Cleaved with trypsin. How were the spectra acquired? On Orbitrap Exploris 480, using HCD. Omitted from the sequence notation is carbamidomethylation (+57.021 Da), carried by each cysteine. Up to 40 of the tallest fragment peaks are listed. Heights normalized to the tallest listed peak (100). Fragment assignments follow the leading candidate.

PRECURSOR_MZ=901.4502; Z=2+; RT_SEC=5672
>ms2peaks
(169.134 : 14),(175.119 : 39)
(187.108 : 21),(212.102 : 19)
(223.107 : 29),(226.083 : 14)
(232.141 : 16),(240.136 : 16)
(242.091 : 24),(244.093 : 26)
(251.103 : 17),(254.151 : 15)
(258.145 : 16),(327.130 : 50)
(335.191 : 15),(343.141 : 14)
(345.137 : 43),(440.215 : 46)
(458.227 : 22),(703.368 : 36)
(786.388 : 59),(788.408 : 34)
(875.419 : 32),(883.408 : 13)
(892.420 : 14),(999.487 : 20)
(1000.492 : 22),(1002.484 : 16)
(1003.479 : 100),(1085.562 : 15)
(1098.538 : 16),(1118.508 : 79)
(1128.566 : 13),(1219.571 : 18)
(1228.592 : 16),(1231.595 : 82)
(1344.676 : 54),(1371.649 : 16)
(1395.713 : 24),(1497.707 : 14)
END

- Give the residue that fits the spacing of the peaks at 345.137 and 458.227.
  Between the peaks lies a gap of 113.090, matching leucine or isoleucine (L/I), for which the residue mass is 113.084.

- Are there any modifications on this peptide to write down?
  Modifications to report: none.

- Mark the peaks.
  175.119 y1 +R
232.141 y2 +G
703.368 y7
875.419 y9 +GD
1003.479 y11 +GA
1118.508 y12 +D
1231.595 y13 +I
1344.676 y14 +I
244.093 b2 +EN
345.137 b3 +T
458.227 b4 +I
226.083 b2-H2O
327.130 b3-H2O
440.215 b4-H2O

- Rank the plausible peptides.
  ENTIIIDGAGDASAIEGR
Confidence in the match: very high
Alternatives: -